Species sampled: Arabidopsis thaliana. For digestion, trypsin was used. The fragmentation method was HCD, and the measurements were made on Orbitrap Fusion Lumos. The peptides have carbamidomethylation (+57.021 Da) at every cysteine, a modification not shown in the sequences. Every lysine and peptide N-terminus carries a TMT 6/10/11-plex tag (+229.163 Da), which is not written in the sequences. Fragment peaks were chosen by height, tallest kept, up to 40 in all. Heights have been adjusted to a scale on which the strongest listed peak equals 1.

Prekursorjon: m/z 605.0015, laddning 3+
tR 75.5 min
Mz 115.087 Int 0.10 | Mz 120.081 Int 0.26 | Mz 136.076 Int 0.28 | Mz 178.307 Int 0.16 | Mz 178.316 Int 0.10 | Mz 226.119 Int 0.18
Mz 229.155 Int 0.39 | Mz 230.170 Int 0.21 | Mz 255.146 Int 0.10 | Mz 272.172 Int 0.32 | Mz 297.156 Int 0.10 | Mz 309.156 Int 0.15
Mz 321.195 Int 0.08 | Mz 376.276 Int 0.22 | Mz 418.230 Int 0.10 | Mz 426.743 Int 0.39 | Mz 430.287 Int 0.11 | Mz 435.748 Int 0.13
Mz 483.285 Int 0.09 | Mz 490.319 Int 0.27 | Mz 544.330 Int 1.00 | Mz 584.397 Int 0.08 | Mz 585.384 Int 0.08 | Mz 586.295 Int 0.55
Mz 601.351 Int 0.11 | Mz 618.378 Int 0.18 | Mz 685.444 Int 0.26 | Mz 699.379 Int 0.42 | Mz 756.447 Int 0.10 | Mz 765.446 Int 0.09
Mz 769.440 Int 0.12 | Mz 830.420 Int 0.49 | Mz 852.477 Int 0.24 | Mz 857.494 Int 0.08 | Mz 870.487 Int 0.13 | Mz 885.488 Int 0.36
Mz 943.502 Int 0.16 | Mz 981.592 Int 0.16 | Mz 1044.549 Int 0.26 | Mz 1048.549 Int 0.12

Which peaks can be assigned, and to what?
mz,ion
272.17,y(2) +PR
586.30,y(5) +GQE
699.38,y(6) +L
830.42,y(7) +M
943.50,y(8) +I
1044.55,y(9) +T
430.29,b(2) +SI
544.33,b(3) +N
769.44,b(5) +PQ
870.49,b(6) +T
255.15,y(2)-NH3
852.48,b(6)-H2O
226.12,internal-PQ
230.17,tag ion

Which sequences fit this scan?
  SINPQTIMLGQEPR	near certain

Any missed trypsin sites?
Zero missed sites.

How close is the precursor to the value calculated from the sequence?
The m/z should be 604.9995 in theory, so the error is +3.3 ppm.